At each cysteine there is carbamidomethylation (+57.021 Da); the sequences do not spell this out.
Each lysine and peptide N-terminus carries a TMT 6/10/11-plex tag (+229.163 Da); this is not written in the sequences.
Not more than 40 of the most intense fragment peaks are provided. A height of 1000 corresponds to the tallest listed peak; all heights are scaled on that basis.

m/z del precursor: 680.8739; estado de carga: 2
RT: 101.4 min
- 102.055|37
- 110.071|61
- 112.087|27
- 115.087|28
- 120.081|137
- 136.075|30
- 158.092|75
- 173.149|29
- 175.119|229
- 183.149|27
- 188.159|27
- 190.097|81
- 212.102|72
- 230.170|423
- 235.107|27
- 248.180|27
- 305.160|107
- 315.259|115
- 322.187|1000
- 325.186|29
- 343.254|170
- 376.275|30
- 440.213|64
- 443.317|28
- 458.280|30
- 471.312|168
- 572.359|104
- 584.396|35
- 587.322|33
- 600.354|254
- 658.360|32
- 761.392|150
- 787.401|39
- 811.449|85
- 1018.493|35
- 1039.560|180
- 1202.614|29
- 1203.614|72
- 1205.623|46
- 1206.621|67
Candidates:
#1 LQEPNLDFR	0.99
PTMs: only the fixed ones
Explained intensity: 82%
Bonds covered: 6 of 8
Precursor neutral mass: 1359.733 Da
Order not shown by the fragments: P4-N5, L6-D7
Fragment matches:
322.187	y2
230.170	whole tag
600.354	b3
175.119	y1
1039.560	b7
343.254	b1
471.312	b2
761.392	y6
120.081	imm. F
315.259	a1
305.160	y2-NH3
572.359	a3
811.449	b5
158.092	y1-NH3
212.102	int(PN)
440.213	int(PNLD)
102.055	imm. E
1018.493	y8
325.186	int(PNL)
443.317	a2
112.087	imm. R-NH3

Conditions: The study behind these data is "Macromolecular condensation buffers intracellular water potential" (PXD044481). The sample derives from Mus musculus. Protease for the digest: trypsin. Peptides were fragmented with HCD and the spectra were recorded on Q Exactive.